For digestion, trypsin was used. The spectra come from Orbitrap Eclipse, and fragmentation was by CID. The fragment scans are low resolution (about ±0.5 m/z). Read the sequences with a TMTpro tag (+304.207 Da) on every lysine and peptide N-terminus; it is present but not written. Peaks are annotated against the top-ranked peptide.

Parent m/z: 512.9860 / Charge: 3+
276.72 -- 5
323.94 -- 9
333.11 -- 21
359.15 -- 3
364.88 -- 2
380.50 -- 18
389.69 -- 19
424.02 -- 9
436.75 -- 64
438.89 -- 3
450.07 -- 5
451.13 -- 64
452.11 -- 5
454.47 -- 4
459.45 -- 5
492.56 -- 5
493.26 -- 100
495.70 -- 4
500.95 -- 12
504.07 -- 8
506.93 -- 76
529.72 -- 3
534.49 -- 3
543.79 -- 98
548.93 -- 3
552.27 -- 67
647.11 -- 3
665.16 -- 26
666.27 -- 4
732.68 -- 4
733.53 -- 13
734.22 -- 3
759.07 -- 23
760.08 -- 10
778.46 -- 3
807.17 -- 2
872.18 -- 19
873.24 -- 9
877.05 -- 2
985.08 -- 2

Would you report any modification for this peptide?
None.

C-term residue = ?
K, that is, lysine.

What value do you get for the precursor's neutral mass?
Evaluating 3 × (m/z − 1.00728) gives 1535.936 Da.

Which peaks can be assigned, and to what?
451.13,y1+
552.27,y2+
665.16,y3+
333.11,y3++
778.46,y4+
389.69,y4++
548.93,b2+
759.07,b4+
872.18,b5+
436.75,b5++
493.26,b6++
543.79,b7++
647.11,y3-H2O+
380.50,b4++ or y4-H2O++
506.93,precursor-H2O+++
452.11,y1+ M+1
666.27,y3+ M+1
760.08,b4+ M+1
873.24,b5+ M+1

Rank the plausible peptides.
DEPIILTK
Confidence: 0.99

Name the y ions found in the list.
y1, y2, y3 and y4.

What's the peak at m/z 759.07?
The signal at m/z 759.07 corresponds to b4+, namely the first 4 residues (DEPI), charge 1+.